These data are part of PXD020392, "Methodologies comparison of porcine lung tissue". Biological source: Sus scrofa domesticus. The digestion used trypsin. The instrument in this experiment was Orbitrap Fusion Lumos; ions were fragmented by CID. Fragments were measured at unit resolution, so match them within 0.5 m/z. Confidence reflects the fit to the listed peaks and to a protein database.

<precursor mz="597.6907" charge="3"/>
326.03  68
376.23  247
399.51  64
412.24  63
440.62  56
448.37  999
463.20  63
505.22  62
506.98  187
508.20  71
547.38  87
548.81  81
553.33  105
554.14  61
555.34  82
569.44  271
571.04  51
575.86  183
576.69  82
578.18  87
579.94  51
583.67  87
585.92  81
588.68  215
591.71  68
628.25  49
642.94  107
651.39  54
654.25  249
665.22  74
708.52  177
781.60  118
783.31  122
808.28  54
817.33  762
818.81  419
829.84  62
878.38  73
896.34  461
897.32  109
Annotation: 376.23 (y1 +K(+229.16)) | 506.98 (y2 +M) | 654.25 (y3 +F) | 783.31 (y4 +E) | 896.34 (y5 +I) | 448.37 (b6++) | 569.44 (b8++ +IE) | 642.94 (b9++ +F) | 708.52 (b10++ +M) | 553.33 (b3-NH3) | 591.71 (parent-H2O+++) | 897.32 (y5 isotope)
Suggested sequence: (+229.16)-ALRPLDIEFMK(+229.16)
Confidence: 0.98
Other contenders: none
Elemental formula: C77[13C]8H141N17[15N]2O20S
Precursor mass error: -1.5 ppm
Share of listed intensity explained: 49%
Bond coverage: 5 of 10